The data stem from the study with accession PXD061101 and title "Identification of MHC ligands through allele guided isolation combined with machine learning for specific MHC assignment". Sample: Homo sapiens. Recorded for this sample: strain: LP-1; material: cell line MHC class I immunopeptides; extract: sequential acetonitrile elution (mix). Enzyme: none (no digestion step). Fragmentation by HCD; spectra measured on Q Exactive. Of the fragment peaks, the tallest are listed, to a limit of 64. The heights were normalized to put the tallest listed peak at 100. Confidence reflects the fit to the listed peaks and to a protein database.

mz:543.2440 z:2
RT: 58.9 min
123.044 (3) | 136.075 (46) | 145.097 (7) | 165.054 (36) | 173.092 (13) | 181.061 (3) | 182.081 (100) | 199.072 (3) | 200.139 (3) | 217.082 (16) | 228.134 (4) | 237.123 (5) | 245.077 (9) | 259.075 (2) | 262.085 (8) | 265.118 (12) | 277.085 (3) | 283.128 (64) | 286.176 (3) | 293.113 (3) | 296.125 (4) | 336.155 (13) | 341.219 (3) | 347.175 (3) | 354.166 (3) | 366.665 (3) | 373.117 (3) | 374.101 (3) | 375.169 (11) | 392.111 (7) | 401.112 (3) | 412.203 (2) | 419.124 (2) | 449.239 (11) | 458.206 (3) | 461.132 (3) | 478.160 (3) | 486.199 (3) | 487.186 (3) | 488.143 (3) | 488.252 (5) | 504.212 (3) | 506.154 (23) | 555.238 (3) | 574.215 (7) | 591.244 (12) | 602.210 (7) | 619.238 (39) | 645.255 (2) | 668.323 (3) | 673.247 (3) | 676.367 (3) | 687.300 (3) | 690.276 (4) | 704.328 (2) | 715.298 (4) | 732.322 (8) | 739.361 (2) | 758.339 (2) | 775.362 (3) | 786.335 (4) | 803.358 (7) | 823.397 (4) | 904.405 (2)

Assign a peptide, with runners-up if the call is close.
DEM(ox)NILATY
Estimated probability: 99%
Could also be: none close

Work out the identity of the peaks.
136.08 → Y immonium
145.10 → AT-CO internal
173.09 → AT internal
182.08 → y1
200.14 → NI-CO internal
217.08 → a2
228.13 → NI internal
245.08 → b2
259.08 → EM(ox)-H2O internal
262.09 → M(ox)N internal
265.12 → y2-H2O
277.09 → EM(ox) internal
283.13 → y2
286.18 → LAT internal
336.16 → y3-H2O
341.22 → NIL internal
354.17 → y3
374.10 → b3-H2O
375.17 → M(ox)NI internal
392.11 → b3
449.24 → y4-H2O
478.16 → a4
488.14 → b4-H2O
488.25 → M(ox)NIL internal
504.21 → EM(ox)NI internal
506.15 → b4
555.24 → b5-CH4SO
591.24 → a5
602.21 → b5-NH3
619.24 → b5
668.32 → b6-CH4SO
676.37 → y6-H2O
704.33 → a6
715.30 → b6-NH3
732.32 → b6
739.36 → b7-CH4SO
775.36 → a7
786.34 → b7-NH3
803.36 → b7
823.40 → y7-H2O
904.41 → b8

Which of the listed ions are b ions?
b2, b3, b4, b5, b6, b7 and b8.